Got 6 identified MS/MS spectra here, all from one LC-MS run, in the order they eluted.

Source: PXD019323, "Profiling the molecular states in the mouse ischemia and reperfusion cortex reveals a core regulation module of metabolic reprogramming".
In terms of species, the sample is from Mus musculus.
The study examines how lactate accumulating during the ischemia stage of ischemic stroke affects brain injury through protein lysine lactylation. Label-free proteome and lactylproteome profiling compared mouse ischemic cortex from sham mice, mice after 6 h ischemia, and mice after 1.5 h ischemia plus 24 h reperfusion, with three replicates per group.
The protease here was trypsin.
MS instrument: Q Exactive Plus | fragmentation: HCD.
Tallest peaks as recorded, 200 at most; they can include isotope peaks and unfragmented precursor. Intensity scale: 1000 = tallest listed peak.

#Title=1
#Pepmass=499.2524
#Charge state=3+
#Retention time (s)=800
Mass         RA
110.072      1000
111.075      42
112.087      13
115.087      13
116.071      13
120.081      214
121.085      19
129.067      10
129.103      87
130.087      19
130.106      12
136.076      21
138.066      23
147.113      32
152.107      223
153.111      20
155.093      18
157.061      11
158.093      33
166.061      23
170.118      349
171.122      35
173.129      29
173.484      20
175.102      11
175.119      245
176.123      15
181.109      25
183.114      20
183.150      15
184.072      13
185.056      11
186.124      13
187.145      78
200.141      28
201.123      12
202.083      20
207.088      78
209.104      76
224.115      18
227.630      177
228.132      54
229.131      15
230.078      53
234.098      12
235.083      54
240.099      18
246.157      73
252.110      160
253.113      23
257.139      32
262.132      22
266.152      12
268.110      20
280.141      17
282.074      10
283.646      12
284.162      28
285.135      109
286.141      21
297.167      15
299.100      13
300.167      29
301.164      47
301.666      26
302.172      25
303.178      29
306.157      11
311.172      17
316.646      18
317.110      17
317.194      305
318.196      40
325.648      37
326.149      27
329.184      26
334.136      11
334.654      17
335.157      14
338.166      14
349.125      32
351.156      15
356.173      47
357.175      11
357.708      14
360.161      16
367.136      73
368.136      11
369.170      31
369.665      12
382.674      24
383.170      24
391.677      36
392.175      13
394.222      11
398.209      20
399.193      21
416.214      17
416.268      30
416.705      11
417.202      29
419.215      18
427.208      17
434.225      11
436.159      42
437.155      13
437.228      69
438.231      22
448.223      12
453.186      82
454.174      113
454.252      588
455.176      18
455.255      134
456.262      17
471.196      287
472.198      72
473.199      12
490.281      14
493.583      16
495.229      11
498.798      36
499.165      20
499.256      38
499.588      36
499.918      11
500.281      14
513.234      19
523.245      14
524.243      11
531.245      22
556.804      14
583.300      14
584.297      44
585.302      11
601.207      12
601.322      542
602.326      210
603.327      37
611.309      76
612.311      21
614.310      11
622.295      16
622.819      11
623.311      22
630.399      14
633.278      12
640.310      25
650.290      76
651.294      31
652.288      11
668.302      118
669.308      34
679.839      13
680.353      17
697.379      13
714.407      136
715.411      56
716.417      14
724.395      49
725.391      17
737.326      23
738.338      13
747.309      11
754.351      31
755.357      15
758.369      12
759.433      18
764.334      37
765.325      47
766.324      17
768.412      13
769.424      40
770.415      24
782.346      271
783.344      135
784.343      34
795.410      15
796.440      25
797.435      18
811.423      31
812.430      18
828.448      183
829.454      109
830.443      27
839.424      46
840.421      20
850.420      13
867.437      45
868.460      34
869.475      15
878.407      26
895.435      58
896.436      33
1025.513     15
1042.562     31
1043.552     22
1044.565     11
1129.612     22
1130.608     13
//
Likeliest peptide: HNDSK[hydroxyisobutyryl]NIFHAAR
Estimated probability: 90%
Backbone bonds with an ion: 11 of 11
What each peak is: 175.119: y1; 246.157: y2; 317.194: y3; 454.252: y4; 227.630: y4++; 601.322: y5; 301.164: y5++; 714.407: y6; 357.708: y6++; 828.448: y7; 1129.612: y9; 622.819: y10++; 679.839: y11++; 252.110: b2; 367.136: b3; 184.072: b3++; 454.174: b4; 668.302: b5; 334.654: b5++; 782.346: b6; 391.677: b6++; 895.435: b7; 448.223: b7++; 158.093: y1-NH3; 229.131: y2-NH3; 300.167: y3-NH3; 437.228: y4-NH3; 584.297: y5-NH3; 697.379: y6-NH3; 811.423: y7-NH3; 556.804: y9-NH3++; 614.310: y10-NH3++; 234.098: b2-H2O; 235.083: b2-NH3; 349.125: b3-H2O; 436.159: b4-H2O; 650.290: b5-H2O; 325.648: b5-H2O++; 764.334: b6-H2O; 765.325: b6-NH3; 382.674: b6-H2O++; 878.407: b7-NH3; 513.234: b8-NH3++; 224.115: a2; 640.310: a5; 754.351: a6; 867.437: a7; 493.583: precursor-NH3+++; 499.256: precursor+++; 181.109: int. HA-CO; 202.083: int. ND-CO; 209.104: int. HA; 230.078: int. ND; 257.139: int. FH-CO; 280.141: int. HAA; 284.162: int. SK[hydroxyisobutyryl]-H2O; 285.135: int. FH; 299.100: int. NDS-H2O; 302.172: int. SK[hydroxyisobutyryl]; 317.110: int. NDS; 329.184: int. K[hydroxyisobutyryl]N; 356.173: int. FHA; 416.214: int. SK[hydroxyisobutyryl]N; 417.202: int. DSK[hydroxyisobutyryl]; 427.208: int. FHAA; 531.245: int. NDSK[hydroxyisobutyryl]; 110.072: imm(H); 112.087: imm(R-NH3); 120.081: imm(F); 111.075: imm(H) isotope; 121.085: imm(F) isotope; 176.123: y1 isotope; 228.132: y4++ isotope; 253.113: b2 isotope; 286.141: int. FH isotope; 301.666: y5++ isotope; 318.196: y3 isotope; 326.149: b5-H2O++ isotope; 335.157: b5++ isotope; 357.175: int. FHA isotope; 368.136: b3 isotope; 392.175: b6++ isotope; 438.231: y4-NH3 isotope; 455.176: b4 isotope; 455.255: y4 isotope; 456.262: y4 2nd isotope; 499.588: precursor+++ isotope; 499.918: precursor+++ 2nd isotope; 585.302: y5-NH3 isotope; 602.326: y5 isotope; 603.327: y5 2nd isotope; 651.294: b5-H2O isotope; 669.308: b5 isotope; 715.411: y6 isotope; 716.417: y6 2nd isotope; 755.357: a6 isotope; 766.324: b6-NH3 isotope; 783.344: b6 isotope; 784.343: b6 2nd isotope; 812.430: y7-NH3 isotope; 829.454: y7 isotope; 896.436: b7 isotope; 1130.608: y9 isotope

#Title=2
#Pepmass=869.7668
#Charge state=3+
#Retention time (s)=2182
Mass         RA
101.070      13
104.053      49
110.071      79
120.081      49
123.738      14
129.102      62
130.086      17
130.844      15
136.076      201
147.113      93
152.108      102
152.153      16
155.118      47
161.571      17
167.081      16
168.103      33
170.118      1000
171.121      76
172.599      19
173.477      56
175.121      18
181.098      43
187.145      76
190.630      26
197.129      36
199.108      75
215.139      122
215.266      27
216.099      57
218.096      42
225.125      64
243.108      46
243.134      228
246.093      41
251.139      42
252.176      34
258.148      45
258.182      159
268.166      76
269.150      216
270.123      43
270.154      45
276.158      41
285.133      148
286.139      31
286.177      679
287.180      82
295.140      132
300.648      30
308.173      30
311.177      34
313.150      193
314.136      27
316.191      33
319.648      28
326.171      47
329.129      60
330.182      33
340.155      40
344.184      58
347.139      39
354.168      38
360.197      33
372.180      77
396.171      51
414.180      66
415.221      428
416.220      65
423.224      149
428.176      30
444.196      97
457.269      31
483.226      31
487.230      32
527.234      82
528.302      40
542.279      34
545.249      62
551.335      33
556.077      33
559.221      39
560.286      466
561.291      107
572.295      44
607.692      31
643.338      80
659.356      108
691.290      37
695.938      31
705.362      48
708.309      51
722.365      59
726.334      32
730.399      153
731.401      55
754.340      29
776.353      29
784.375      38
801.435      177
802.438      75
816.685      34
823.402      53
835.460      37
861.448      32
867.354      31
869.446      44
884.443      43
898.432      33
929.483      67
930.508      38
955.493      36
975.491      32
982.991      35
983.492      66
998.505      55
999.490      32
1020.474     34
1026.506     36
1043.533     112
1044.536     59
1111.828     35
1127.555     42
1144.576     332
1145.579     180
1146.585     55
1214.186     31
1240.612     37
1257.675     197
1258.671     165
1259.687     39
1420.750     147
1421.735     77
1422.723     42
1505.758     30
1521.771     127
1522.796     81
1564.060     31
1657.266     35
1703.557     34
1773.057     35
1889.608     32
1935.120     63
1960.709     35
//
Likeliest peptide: AK[hydroxyisobutyryl]ELDPTNMTYITNQAAVHFEK
Estimated probability: 90%
Backbone bonds with an ion: 18 of 21
What each peak is: 147.113: y1; 276.158: y2; 423.224: y3; 560.286: y4; 659.356: y5; 330.182: y5++; 730.399: y6; 801.435: y7; 929.483: y8; 1043.533: y9; 1144.576: y10; 1257.675: y11; 1420.750: y12; 1521.771: y13; 982.991: y17++; 286.177: b2; 415.221: b3; 528.302: b4; 643.338: b5; 955.493: b8; 129.102: y1-H2O; 130.086: y1-NH3; 258.148: y2-H2O; 542.279: y4-H2O; 1026.506: y9-NH3; 1127.555: y10-NH3; 1240.612: y11-NH3; 268.166: b2-H2O; 269.150: b2-NH3; 199.108: b3-H2O++; 722.365: b6-H2O; 258.182: a2; 187.145: int. IT-CO; 197.129: int. IT-H2O; 215.139: int. IT; 216.099: int. TN; 218.096: int. NM-CO; 225.125: int. EL-H2O; 243.108: int. NQ; 243.134: int. EL; 246.093: int. NM; 295.140: int. PTN-H2O; 308.173: int. AVH; 313.150: int. PTN; 314.136: int. DPT; 316.191: int. K[hydroxyisobutyryl]E-CO; 326.171: int. LDP; 329.129: int. TNM-H2O; 344.184: int. K[hydroxyisobutyryl]E; 347.139: int. TNM; 396.171: int. HFE-H2O; 414.180: int. HFE; 444.196: int. PTNM; 457.269: int. K[hydroxyisobutyryl]EL; 572.295: int. K[hydroxyisobutyryl]ELD; 708.309: int. PTNMTY; 101.070: imm(Q); 104.053: imm(M); 110.071: imm(H); 120.081: imm(F); 136.076: imm(Y); 270.154: b2-NH3 isotope; 287.180: b2 isotope; 416.220: b3 isotope; 561.291: y4 isotope; 731.401: y6 isotope; 802.438: y7 isotope; 983.492: y17++ isotope; 1044.536: y9 isotope; 1145.579: y10 isotope; 1146.585: y10 2nd isotope; 1258.671: y11 isotope

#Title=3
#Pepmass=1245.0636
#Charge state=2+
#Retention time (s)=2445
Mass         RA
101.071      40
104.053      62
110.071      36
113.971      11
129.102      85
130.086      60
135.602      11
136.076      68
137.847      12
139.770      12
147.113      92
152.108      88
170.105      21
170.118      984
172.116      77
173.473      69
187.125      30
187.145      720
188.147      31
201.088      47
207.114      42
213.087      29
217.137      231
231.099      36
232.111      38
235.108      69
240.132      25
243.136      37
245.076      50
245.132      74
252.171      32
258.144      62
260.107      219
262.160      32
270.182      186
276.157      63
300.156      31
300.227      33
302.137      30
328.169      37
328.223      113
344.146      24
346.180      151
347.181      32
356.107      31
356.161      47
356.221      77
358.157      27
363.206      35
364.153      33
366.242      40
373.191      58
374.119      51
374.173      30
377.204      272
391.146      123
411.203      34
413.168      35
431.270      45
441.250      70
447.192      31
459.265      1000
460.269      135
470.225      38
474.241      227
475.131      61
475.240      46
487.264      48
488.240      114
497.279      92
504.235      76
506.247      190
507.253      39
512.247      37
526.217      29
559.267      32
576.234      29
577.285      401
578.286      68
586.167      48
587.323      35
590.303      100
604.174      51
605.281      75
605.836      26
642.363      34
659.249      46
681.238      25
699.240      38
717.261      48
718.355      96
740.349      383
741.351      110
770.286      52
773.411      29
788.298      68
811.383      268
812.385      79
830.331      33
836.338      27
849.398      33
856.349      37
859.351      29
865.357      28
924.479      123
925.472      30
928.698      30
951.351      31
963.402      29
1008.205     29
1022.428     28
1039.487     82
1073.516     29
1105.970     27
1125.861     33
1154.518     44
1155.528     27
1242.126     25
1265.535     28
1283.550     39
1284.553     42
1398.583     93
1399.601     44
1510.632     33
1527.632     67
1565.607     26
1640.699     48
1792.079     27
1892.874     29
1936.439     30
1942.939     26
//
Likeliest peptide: MLK[hydroxyisobutyryl]MQMLEDEDDLAYAETEK
Estimated probability: 90%
Backbone bonds with an ion: 18 of 19
What each peak is: 147.113: y1; 276.157: y2; 377.204: y3; 506.247: y4; 577.285: y5; 740.349: y6; 811.383: y7; 924.479: y8; 1039.487: y9; 1154.518: y10; 1283.550: y11; 1398.583: y12; 1527.632: y13; 1640.699: y14; 245.132: b2; 459.265: b3; 590.303: b4; 718.355: b5; 849.398: b6; 129.102: y1-H2O; 130.086: y1-NH3; 258.144: y2-H2O; 488.240: y4-H2O; 559.267: y5-H2O; 1265.535: y11-H2O; 1510.632: y13-NH3; 441.250: b3-H2O; 1073.516: b8-H2O; 217.137: a2; 431.270: a3; 201.088: int. AE; 207.114: int. AY-CO; 213.087: int. ET-H2O; 231.099: int. ET; 232.111: int. MQ-CO; 235.108: int. AY; 243.136: int. LE; 245.076: int. ED; 260.107: int. MQ; 300.156: int. DLA; 300.227: int. LK[hydroxyisobutyryl]-CO; 302.137: int. AET; 328.223: int. LK[hydroxyisobutyryl]; 344.146: int. DDL; 346.180: int. K[hydroxyisobutyryl]M; 356.107: int. EDE-H2O; 356.161: int. MLE-H2O; 364.153: int. YAE; 373.191: int. QML; 374.119: int. EDE; 374.173: int. MLE; 391.146: int. MQM; 474.241: int. K[hydroxyisobutyryl]MQ; 475.131: int. DEDD; 504.235: int. MQML; 587.323: int. LK[hydroxyisobutyryl]MQ; 605.281: int. K[hydroxyisobutyryl]MQM; 101.071: imm(Q); 104.053: imm(M); 136.076: imm(Y); 347.181: int. K[hydroxyisobutyryl]M isotope; 460.269: b3 isotope; 475.240: int. K[hydroxyisobutyryl]MQ isotope; 507.253: y4 isotope; 578.286: y5 isotope; 741.351: y6 isotope; 812.385: y7 isotope; 1155.528: y10 isotope; 1284.553: y11 isotope

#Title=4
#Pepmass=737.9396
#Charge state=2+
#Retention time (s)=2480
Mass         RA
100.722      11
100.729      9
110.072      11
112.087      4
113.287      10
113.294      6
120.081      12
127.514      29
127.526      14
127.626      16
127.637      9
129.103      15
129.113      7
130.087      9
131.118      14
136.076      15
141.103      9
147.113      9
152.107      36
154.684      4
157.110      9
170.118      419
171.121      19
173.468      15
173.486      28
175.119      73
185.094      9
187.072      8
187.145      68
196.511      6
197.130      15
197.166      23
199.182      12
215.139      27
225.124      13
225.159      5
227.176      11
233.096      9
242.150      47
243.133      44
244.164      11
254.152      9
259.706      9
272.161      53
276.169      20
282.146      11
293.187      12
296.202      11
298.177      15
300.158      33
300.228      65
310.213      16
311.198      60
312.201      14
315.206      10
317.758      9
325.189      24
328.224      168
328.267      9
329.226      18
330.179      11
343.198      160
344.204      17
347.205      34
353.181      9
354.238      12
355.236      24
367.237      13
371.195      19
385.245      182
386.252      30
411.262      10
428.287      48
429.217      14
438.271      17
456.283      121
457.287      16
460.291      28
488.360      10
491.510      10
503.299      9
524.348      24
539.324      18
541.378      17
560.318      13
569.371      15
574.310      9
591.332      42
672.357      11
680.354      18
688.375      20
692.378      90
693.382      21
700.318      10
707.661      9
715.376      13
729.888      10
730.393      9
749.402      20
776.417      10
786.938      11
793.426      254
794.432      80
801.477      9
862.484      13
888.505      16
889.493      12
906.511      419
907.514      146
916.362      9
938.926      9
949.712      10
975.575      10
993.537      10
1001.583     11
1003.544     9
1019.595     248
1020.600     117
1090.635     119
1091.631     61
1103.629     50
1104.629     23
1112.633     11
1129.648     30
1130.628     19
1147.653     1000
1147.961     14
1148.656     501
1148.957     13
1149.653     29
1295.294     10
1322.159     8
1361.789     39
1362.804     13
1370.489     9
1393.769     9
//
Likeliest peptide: LK[hydroxyisobutyryl]GAILTTMLATR
Estimated probability: 90%
Backbone bonds with an ion: 12 of 12
What each peak is: 175.119: y1; 276.169: y2; 347.205: y3; 460.291: y4; 591.332: y5; 692.378: y6; 793.426: y7; 906.511: y8; 1019.595: y9; 1090.635: y10; 1147.653: y11; 1361.789: y12; 328.224: b2; 385.245: b3; 456.283: b4; 569.371: b5; 157.110: y1-H2O; 330.179: y3-NH3; 574.310: y5-NH3; 888.505: y8-H2O; 1001.583: y9-H2O; 1129.648: y11-H2O; 1130.628: y11-NH3; 310.213: b2-H2O; 311.198: b2-NH3; 367.237: b3-H2O; 438.271: b4-H2O; 300.228: a2; 428.287: a4; 187.145: int. LT-CO; 197.130: int. LT-H2O; 199.182: int. IL-CO; 215.139: int. LT; 227.176: int. IL; 233.096: int. TM; 242.150: int. GAI; 272.161: int. K[hydroxyisobutyryl]G; 343.198: int. K[hydroxyisobutyryl]GA; 355.236: int. GAIL; 112.087: imm(R-NH3); 129.113: imm(R); 312.201: b2-NH3 isotope; 329.226: b2 isotope; 344.204: int. K[hydroxyisobutyryl]GA isotope; 386.252: b3 isotope; 457.287: b4 isotope; 693.382: y6 isotope; 794.432: y7 isotope; 907.514: y8 isotope; 1020.600: y9 isotope; 1091.631: y10 isotope; 1148.656: y11 isotope; 1149.653: y11 2nd isotope; 1362.804: y12 isotope

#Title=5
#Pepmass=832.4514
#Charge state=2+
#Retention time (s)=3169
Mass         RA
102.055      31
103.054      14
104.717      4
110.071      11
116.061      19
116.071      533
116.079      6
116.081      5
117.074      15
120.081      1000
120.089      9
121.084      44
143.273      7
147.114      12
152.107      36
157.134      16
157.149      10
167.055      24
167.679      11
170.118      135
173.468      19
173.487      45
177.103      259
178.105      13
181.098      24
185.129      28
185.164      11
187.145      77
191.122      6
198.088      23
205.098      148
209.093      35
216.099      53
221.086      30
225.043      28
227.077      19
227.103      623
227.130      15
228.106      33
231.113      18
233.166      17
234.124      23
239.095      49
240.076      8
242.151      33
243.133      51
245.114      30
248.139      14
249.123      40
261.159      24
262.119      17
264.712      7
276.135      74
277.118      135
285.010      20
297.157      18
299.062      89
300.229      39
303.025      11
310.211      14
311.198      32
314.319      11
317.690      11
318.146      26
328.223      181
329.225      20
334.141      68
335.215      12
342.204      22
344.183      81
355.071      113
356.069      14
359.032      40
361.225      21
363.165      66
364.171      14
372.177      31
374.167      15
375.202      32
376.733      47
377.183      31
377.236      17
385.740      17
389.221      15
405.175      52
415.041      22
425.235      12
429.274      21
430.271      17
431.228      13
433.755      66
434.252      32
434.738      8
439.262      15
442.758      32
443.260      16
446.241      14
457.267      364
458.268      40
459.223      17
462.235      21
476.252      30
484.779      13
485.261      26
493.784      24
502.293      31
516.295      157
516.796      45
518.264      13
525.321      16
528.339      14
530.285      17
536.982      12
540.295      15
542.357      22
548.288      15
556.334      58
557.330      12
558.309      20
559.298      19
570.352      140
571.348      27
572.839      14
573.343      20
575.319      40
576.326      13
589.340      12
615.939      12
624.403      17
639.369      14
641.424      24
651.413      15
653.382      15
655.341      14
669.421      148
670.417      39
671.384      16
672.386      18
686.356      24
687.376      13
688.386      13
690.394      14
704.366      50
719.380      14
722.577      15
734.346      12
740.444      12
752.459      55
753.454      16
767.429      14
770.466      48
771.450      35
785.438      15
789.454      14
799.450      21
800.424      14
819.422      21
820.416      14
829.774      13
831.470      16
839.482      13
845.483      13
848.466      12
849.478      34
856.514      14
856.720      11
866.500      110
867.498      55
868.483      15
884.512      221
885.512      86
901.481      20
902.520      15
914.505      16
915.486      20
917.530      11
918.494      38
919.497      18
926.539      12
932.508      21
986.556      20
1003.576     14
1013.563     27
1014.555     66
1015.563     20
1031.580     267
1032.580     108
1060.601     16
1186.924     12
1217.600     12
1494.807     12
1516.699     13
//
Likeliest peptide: LK[hydroxyisobutyryl]EIVTNFLAGFEP
Estimated probability: 90%
Backbone bonds with an ion: 10 of 13
What each peak is: 116.071: y1; 245.114: y2; 328.223: b2; 457.267: b3; 570.352: b4; 669.421: b5; 770.466: b6; 884.512: b7; 442.758: b7++; 1031.580: b8; 516.295: b8++; 572.839: b9++; 227.103: y2-H2O; 374.167: y3-H2O; 310.211: b2-H2O; 311.198: b2-NH3; 651.413: b5-H2O; 752.459: b6-H2O; 866.500: b7-H2O; 433.755: b7-H2O++; 1013.563: b8-H2O; 1014.555: b8-NH3; 300.229: a2; 429.274: a3; 542.357: a4; 641.424: a5; 856.514: a7; 157.134: int. LA-CO; 177.103: int. GF-CO; 185.129: int. LA; 198.088: int. TN-H2O; 205.098: int. GF; 216.099: int. TN; 233.166: int. FL-CO; 234.124: int. NF-CO; 242.151: int. LAG; 243.133: int. EI; 249.123: int. FE-CO; 261.159: int. FL; 262.119: int. NF; 276.135: int. AGF; 277.118: int. FE; 334.141: int. GFE; 342.204: int. EIV; 344.183: int. K[hydroxyisobutyryl]E; 363.165: int. TNF; 375.202: int. NFL; 389.221: int. FLAG; 405.175: int. AGFE; 446.241: int. NFLA; 462.235: int. VTNF; 476.252: int. TNFL; 556.334: int. K[hydroxyisobutyryl]EIV; 102.055: imm(E); 120.081: imm(F); 117.074: y1 isotope; 121.084: imm(F) isotope; 178.105: int. GF-CO isotope; 228.106: y2-H2O isotope; 329.225: b2 isotope; 364.171: int. TNF isotope; 443.260: b7++ isotope; 458.268: b3 isotope; 516.796: b8++ isotope; 867.498: b7-H2O isotope; 885.512: b7 isotope; 1015.563: b8-NH3 isotope; 1032.580: b8 isotope

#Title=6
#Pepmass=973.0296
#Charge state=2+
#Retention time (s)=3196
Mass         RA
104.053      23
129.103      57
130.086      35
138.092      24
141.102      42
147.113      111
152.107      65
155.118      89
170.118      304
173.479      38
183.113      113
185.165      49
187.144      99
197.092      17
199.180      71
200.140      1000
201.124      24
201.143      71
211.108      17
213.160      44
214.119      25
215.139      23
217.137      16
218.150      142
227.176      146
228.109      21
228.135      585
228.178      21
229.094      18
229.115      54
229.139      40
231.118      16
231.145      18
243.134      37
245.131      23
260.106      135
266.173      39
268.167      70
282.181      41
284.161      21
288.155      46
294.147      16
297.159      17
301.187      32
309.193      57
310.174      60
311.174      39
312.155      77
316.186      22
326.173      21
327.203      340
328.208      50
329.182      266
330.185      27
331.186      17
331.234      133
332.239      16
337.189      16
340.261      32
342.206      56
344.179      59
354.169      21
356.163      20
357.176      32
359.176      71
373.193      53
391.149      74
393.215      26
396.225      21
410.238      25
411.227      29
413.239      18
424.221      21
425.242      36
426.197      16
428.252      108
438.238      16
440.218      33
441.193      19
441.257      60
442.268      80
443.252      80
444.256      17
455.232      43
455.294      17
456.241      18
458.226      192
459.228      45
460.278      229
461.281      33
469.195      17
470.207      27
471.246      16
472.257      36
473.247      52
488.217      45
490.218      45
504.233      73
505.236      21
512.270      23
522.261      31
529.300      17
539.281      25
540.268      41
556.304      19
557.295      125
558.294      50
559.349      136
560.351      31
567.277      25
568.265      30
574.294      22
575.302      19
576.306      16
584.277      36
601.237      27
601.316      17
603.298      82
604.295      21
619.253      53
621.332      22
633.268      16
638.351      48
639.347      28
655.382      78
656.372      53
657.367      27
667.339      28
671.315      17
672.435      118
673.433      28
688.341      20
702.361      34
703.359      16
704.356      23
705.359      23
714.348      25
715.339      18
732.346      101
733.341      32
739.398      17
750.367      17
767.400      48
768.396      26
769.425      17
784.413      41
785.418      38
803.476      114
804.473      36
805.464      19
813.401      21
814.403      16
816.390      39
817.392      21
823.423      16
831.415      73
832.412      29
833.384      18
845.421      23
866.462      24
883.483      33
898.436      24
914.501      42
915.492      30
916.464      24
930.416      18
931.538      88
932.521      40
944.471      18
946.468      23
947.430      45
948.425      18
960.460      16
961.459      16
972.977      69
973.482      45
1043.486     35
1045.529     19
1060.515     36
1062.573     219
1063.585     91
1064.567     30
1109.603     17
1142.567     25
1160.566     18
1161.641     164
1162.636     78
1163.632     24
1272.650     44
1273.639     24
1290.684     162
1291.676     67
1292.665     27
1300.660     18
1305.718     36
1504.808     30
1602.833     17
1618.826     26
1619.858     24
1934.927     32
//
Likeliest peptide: NLVNK[hydroxyisobutyryl]EVMQMLVELAK
Estimated probability: 90%
Backbone bonds with an ion: 14 of 15
What each peak is: 147.113: y1; 218.150: y2; 331.234: y3; 460.278: y4; 559.349: y5; 672.435: y6; 803.476: y7; 931.538: y8; 1062.573: y9; 1161.641: y10; 1290.684: y11; 1504.808: y12; 228.135: b2; 327.203: b3; 655.382: b5; 784.413: b6; 883.483: b7; 129.103: y1-H2O; 130.086: y1-NH3; 201.124: y2-NH3; 442.268: y4-H2O; 443.252: y4-NH3; 914.501: y8-NH3; 1045.529: y9-NH3; 1272.650: y11-H2O; 211.108: b2-NH3; 309.193: b3-H2O; 310.174: b3-NH3; 424.221: b4-NH3; 638.351: b5-NH3; 767.400: b6-NH3; 866.462: b7-NH3; 200.140: a2; 185.165: int. LV-CO; 213.160: int. LV; 214.119: int. VN; 215.139: int. EL-CO; 217.137: int. ML-CO; 231.118: int. VM; 243.134: int. EL; 245.131: int. ML; 260.106: int. MQ; 301.187: int. NK[hydroxyisobutyryl]-CO; 329.182: int. NK[hydroxyisobutyryl]; 342.206: int. LVE; 359.176: int. VMQ; 373.193: int. QML; 391.149: int. MQM; 413.239: int. VELA; 428.252: int. VNK[hydroxyisobutyryl]; 440.218: int. NK[hydroxyisobutyryl]E-H2O; 458.226: int. NK[hydroxyisobutyryl]E; 472.257: int. QMLV; 473.247: int. MLVE; 488.217: int. EVMQ; 490.218: int. VMQM; 504.233: int. MQML; 557.295: int. VNK[hydroxyisobutyryl]E; 574.294: int. K[hydroxyisobutyryl]EVM; 104.053: imm(M); 201.143: a2 isotope; 328.208: b3 isotope; 330.185: int. NK[hydroxyisobutyryl] isotope; 332.239: y3 isotope; 444.256: y4-NH3 isotope; 459.228: int. NK[hydroxyisobutyryl]E isotope; 461.281: y4 isotope; 505.236: int. MQML isotope; 558.294: int. VNK[hydroxyisobutyryl]E isotope; 560.351: y5 isotope; 673.433: y6 isotope; 785.418: b6 isotope; 804.473: y7 isotope; 1063.585: y9 isotope; 1162.636: y10 isotope; 1163.632: y10 2nd isotope